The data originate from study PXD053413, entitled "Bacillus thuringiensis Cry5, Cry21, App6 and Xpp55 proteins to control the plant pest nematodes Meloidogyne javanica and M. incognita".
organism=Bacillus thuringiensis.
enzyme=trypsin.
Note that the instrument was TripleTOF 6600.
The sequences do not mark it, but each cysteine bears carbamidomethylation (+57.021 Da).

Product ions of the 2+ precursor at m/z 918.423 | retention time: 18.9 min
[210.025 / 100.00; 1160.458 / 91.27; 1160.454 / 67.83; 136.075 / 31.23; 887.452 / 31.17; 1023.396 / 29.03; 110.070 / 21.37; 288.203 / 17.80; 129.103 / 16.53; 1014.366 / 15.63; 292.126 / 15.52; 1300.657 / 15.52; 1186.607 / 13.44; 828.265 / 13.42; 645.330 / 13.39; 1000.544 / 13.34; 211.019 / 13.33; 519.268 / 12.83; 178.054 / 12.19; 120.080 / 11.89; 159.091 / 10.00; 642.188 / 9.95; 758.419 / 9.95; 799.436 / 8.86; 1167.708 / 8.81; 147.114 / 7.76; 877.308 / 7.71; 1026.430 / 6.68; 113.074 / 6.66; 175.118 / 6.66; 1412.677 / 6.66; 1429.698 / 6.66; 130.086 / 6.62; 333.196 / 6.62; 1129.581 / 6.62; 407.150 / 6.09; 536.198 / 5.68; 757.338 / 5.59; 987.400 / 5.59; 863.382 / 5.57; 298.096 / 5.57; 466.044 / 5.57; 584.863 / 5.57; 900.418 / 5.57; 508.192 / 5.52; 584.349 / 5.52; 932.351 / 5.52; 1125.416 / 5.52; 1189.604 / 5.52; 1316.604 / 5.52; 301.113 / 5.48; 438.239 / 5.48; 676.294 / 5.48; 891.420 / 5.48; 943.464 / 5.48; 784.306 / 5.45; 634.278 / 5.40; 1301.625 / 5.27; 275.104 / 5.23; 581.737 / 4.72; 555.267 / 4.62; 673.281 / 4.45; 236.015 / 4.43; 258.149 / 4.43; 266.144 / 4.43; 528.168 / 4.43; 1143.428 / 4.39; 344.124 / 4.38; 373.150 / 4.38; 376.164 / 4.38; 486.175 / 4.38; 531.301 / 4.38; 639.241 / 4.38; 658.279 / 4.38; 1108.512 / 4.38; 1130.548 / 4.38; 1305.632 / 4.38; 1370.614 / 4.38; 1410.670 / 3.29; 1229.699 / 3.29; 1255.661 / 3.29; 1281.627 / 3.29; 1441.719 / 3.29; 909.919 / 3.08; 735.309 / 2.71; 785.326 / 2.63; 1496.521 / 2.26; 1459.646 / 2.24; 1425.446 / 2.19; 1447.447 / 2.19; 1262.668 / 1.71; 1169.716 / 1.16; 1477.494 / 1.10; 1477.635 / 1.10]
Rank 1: YQDENGEIELNQDIR
P(correct): 99%
Mods: none | Molecular formula: C76H118N22O31 | From protein: Glutamine--fructose-6-phosphate aminotransferase [isomerizing] (glmS, A0A9X5RV46) | Organism: Bacillus thuringiensis | Precursor neutral mass: 1834.831 Da | Residues whose order the peaks leave open: Y1-Q2, N11-D13
Ion assignments:
175.118: y1 +R
288.203: y2 +I
645.330: y5 +NQD
758.419: y6 +L
887.452: y7 +E
1000.544: y8 +I
1129.581: y9 +E
1186.607: y10 +G
1300.657: y11 +N
1429.698: y12 +E
292.126: b2 +YQ
407.150: b3 +D
536.198: b4 +E
1412.677: y12-NH3
275.104: b2-NH3
932.351: b8-NH3
909.919: precursor-NH3^2
301.113: int ENG
136.075: immonium Y